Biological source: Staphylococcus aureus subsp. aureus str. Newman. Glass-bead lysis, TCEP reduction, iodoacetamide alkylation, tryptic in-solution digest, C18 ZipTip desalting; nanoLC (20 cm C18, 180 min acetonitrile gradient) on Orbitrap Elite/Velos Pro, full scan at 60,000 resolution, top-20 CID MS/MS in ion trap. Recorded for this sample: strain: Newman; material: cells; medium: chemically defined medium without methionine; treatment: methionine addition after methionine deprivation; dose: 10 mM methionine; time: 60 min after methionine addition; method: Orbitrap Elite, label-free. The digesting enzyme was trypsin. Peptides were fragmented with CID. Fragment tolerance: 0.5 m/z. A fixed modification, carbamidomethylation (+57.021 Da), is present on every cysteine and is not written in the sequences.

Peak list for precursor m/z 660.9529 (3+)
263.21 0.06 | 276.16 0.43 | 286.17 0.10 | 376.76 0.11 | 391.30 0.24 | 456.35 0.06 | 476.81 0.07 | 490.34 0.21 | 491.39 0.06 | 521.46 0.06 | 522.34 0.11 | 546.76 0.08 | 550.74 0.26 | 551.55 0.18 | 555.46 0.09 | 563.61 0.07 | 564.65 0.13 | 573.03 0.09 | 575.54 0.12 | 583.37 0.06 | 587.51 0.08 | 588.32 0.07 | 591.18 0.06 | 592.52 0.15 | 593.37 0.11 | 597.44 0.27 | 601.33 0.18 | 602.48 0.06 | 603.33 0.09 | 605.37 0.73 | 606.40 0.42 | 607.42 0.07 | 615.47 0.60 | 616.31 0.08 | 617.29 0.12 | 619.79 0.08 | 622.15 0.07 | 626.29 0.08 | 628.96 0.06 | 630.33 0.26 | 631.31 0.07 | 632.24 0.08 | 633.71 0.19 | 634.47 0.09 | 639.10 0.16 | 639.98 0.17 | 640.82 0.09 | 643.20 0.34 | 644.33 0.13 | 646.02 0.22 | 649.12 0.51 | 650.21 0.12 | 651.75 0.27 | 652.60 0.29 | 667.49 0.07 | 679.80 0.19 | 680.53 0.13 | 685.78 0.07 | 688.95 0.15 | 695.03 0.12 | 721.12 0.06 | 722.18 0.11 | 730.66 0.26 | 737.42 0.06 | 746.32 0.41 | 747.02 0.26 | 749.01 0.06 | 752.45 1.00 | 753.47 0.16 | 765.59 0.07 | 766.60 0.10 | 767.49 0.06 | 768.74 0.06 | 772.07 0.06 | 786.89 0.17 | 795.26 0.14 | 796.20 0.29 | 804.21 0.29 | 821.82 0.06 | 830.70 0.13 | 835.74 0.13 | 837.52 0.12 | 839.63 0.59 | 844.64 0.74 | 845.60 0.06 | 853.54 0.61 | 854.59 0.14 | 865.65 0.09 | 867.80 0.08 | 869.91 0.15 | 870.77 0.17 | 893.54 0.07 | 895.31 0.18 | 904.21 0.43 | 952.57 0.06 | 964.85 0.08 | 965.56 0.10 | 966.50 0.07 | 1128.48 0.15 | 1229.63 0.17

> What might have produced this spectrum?
SSEAM[+15.9949]AEDKYTFDVDTR [99%]

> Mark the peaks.
276.16 (y2 or a3), 286.17 (b3-18), 391.30 (y3), 490.34 (y4), 491.39 (y4 isotope), 522.34 (b5), 573.03 (y9^2), 605.37 (y5), 615.47 (b11^2), 630.33 (y10^2), 679.80 (b12-18^2), 688.95 (b12^2), 695.03 (y11^2), 730.66 (y12^2), 737.42 (b13-18^2), 746.32 (b13^2), 752.45 (y6), 753.47 (y6 isotope), 786.89 (b14-18^2), 796.20 (b14^2), 804.21 (y13^2), 839.63 (y14^2), 844.64 (b15-18^2), 853.54 (y7 or b15^2), 904.21 (y15^2 or b16^2), 965.56 (b9), 966.50 (b9 isotope), 1128.48 (b10), 1229.63 (b11)